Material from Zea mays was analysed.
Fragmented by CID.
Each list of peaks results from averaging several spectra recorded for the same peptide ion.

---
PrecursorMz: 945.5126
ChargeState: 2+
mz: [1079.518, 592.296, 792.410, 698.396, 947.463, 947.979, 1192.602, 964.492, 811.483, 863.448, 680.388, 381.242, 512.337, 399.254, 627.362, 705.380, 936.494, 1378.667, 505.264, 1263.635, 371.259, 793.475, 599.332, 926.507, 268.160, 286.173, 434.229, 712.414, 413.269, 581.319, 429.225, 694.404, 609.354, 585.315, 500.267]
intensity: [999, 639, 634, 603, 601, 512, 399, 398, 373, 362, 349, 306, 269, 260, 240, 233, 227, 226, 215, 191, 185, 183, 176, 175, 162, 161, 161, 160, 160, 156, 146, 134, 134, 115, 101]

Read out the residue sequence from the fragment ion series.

The neutral mass calculated from the precursor m/z 945.5126 and charge 2+ is 1889.011 Da.

y series, reading in from the C-terminus, initial value water plus a proton (19.018):
y 434.229: +415.211 = an unresolved gap
y 505.264: +71.035 = A
y 592.296: +87.032 = S
y 705.380: +113.084 = L/I
y 792.410: +87.030 = S
y 863.448: +71.038 = A
y 964.492: +101.044 = T
y 1079.518: +115.026 = D
y 1192.602: +113.084 = L/I
y 1263.635: +71.033 = A
y 1378.667: +115.032 = D
From: last y ion; to: whole peptide (MH+); difference: 511.35 = an unresolved gap

b-ion series, N-terminus onward, starting at 1.007 (a proton):
b 286.173: +285.166 = maybe V + W; order not shown
b 399.254: +113.081 = L/I
b 512.337: +113.083 = L/I
b 627.362: +115.025 = D
b 698.396: +71.034 = A
b 811.483: +113.087 = L/I
b 926.507: +115.024 = D

So far the sequence reads {285.166}LLDALDTASLSA{415.211}, with masses in place of the unread parts. L is written for L/I.

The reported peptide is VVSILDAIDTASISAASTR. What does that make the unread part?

- VVS: calculated 285.169, observed 285.166
- ASTR: calculated 415.218, observed 415.211
Calculated mass 1889.011 Da; observed 1889.011 Da.

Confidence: 99%
Assigned peaks: 268.160: b3-H2O; 286.173: b3; 371.259: a4; 381.242: b4-H2O; 399.254: b4; 413.269: int. VSIL; 429.225: int. SILD; 434.229: y4; 505.264: y5; 512.337: b5; 592.296: y6; 609.354: b6-H2O; 627.362: b6; 680.388: b7-H2O; 698.396: b7; 705.380: y7; 792.410: y8; 793.475: b8-H2O; 811.483: b8; 863.448: y9; 926.507: b9; 936.494: precursor-H2O 2+; 947.463: y10-NH3; 964.492: y10; 1079.518: y11; 1192.602: y12; 1263.635: y13; 1378.667: y14